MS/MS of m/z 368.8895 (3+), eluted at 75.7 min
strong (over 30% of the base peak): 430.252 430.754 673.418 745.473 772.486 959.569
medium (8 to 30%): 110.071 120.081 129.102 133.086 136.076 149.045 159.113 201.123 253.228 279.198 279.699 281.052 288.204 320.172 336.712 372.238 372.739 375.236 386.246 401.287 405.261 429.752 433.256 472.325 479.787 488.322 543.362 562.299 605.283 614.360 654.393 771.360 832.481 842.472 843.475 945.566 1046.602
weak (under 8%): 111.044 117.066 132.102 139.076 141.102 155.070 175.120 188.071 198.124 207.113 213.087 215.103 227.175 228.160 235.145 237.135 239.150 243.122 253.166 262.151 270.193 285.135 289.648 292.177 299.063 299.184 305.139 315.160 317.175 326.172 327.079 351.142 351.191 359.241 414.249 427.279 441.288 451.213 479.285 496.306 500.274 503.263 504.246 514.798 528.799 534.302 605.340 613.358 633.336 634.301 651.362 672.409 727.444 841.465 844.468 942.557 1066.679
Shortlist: {"RYLEAALRL": 0.99}
Modified residues: none
Calculated monoisotopic mass: 1103.6451 Da
Error: +1.4 ppm
Explained intensity: 17%
Species: Homo sapiens
Neutral mass: 1103.647 Da
Residues whose order the peaks leave open: R1-Y2
Peak annotations: 132.102 [y_1] | 136.076 [imm Y] | 270.193 [y_2-H2O] | 288.204 [y_2] | 292.177 [a_2] | 317.175 [b_5++] | 320.172 [b_2] | 401.287 [y_3] | 405.261 [a_3] | 433.256 [b_3] | 472.325 [y_4] | 534.302 [a_4] | 543.362 [y_5] | 562.299 [b_4] | 605.340 [a_5] | 633.336 [b_5] | 654.393 [y_6-H2O] | 672.409 [y_6]

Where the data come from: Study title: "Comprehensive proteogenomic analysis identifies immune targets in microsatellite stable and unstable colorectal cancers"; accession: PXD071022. The sample was sourced from Homo sapiens. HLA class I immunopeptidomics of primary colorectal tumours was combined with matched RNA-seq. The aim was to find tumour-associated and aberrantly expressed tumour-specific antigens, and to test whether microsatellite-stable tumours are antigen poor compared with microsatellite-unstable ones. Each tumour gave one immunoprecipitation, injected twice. Conditions of this sample: material: primary tumor tissue (colon); clinical group: colorectal adenocarcinoma; extract: HLA class I peptides (W6/32 immunoprecipitation). Keep in mind that nobody digested this sample with a protease before measuring it. Instrument used: Orbitrap Ascend.